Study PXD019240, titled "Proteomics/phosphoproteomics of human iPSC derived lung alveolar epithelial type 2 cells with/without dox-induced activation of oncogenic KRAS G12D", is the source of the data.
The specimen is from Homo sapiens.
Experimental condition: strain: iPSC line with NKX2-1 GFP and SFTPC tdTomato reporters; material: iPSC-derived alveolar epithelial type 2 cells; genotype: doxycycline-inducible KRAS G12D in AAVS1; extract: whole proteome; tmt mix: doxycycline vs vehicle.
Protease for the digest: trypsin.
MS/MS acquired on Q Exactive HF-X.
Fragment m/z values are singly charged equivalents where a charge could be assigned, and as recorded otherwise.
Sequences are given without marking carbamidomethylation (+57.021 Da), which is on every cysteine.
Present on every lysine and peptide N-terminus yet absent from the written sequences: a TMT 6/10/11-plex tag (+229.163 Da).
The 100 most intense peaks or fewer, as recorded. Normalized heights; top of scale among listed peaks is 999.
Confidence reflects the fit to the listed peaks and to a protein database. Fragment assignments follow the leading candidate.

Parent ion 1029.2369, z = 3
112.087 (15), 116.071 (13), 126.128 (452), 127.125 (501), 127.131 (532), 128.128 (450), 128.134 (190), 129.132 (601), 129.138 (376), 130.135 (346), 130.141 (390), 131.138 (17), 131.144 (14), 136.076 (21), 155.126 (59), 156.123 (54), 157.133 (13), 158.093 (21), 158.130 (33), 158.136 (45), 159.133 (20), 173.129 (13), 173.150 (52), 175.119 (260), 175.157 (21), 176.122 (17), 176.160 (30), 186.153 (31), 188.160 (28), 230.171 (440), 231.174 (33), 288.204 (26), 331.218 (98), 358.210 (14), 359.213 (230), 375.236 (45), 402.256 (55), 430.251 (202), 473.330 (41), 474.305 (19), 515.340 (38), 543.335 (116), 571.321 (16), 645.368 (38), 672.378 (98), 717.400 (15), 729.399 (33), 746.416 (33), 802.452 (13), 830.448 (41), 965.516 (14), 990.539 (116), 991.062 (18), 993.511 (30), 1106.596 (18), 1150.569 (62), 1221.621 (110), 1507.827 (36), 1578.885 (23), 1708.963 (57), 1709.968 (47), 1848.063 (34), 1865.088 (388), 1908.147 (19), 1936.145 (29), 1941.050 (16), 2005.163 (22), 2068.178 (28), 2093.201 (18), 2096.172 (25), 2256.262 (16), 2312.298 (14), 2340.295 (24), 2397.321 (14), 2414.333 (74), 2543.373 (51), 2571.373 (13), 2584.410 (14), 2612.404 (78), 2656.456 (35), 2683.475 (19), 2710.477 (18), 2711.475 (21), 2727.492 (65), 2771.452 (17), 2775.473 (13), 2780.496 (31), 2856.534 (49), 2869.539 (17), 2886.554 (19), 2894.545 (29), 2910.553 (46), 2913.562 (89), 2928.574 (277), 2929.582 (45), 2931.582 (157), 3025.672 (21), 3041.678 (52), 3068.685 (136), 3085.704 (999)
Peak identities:
R-NH3 immonium: 112.09
reporter: 126.13
reporter: 127.13
reporter: 127.13
reporter: 128.13
reporter: 128.13
reporter: 129.13
reporter: 129.14
reporter: 130.14
reporter: 130.14
reporter: 131.14
reporter: 131.14
Y immonium: 136.08
y1-NH3: 158.09
y1: 175.12
y1 isotope: 176.12
whole tag: 230.17
whole tag isotope: 231.17
y2: 288.20
a1: 331.22
y3-NH3: 358.21
b1: 359.21
y3: 375.24
a2: 402.26
b2: 430.25
y4: 474.31
a3: 515.34
b3: 543.34
y5-NH3: 571.32
y6: 645.37
b4: 672.38
b5: 729.40
y7: 746.42
a6: 802.45
b6: 830.45
a7: 965.52
y9: 990.54
b7: 993.51
b8: 1106.60
y10: 1150.57
b9: 1221.62
y11: 1507.83
b10: 1578.89
y12-NH3: 1848.06
y12: 1865.09
a11: 1908.15
b11: 1936.15
a12: 2068.18
y14: 2093.20
b12: 2096.17
y15: 2256.26
a14: 2312.30
b14: 2340.30
y17-NH3: 2397.32
y17: 2414.33
y18: 2543.37
a17: 2584.41
b17: 2612.40
y19: 2656.46
y20-NH3: 2710.48
y20-NH3 isotope: 2711.48
y20: 2727.49
b19-H2O: 2780.50
b20-NH3: 2894.55
prec: 3085.70
Possible sequences: {"EAIEGTYIDKKCPFTGNVSIR": "99%"}
Modified residues: only the fixed ones
Calculated mass: 3084.6886 Da
Error: +0.1 ppm
Share of listed intensity explained: 84%
Backbone bonds with an ion: 18 of 20
Source protein: Small ribosomal subunit protein uS17 (RPS11, P62280)
Organism: Homo sapiens
Observed mass: 3084.689 Da